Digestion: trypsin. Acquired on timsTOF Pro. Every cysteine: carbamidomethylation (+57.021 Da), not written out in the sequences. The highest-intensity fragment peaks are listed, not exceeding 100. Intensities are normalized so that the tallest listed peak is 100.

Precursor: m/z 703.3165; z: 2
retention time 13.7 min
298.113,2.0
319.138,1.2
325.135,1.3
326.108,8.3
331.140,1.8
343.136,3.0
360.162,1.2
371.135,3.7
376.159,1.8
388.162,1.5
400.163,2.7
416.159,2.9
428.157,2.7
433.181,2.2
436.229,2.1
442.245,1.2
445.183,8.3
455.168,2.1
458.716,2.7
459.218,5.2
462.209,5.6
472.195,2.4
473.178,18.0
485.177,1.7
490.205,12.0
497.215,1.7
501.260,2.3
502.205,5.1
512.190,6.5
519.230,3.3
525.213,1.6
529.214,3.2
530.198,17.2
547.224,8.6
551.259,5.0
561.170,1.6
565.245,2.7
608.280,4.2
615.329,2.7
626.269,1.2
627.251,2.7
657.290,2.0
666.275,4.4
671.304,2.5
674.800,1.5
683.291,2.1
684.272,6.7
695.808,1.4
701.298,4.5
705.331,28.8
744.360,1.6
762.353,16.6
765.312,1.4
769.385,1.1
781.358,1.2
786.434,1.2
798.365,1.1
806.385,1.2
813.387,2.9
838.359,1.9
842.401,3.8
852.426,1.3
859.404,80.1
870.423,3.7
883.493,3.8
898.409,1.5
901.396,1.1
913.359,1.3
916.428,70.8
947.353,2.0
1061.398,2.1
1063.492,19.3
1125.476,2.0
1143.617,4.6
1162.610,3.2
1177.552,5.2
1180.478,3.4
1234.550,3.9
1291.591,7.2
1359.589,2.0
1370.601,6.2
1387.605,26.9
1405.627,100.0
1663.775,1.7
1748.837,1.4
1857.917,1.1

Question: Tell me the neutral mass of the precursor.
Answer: Taking the proton mass 1.00728 off the m/z and then multiplying by 2 gives 1404.618 Da.

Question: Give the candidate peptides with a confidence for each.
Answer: GGGGNFGPGPGS[+27.9949]NFR (90%)

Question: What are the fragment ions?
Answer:
y3 436.23
y4 551.26
y5 608.28
y6 705.33
y7 762.35
y8 859.40
y9 916.43
y9(2+) 458.72
y10 1063.49
y11 1177.55
y12 1234.55
y13 1291.59
y14(2+) 674.80
b5 343.14
b6 490.21
b7 547.22
b9 701.30
b10 798.37
y9-H2O 898.41
b5-NH3 326.11
b6-H2O 472.20
b6-NH3 473.18
b7-H2O 529.21
b7-NH3 530.20
b8-H2O 626.27
b8-NH3 627.25
b9-H2O 683.29
b9-NH3 684.27
b11-NH3 838.36
a6 462.21
a7 519.23
precursor 1405.63
internal-GNF 319.14
internal-GGNF 376.16

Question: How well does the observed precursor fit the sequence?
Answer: The deviation from the calculated m/z of 703.3158 is +1.0 ppm.

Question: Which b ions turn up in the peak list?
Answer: b5, b6, b7, b9 and b10.

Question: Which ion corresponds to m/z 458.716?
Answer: You are looking at y9(2+) at m/z 458.716, which corresponds to the last 9 residues (GPGPGSNFR), charge 2+.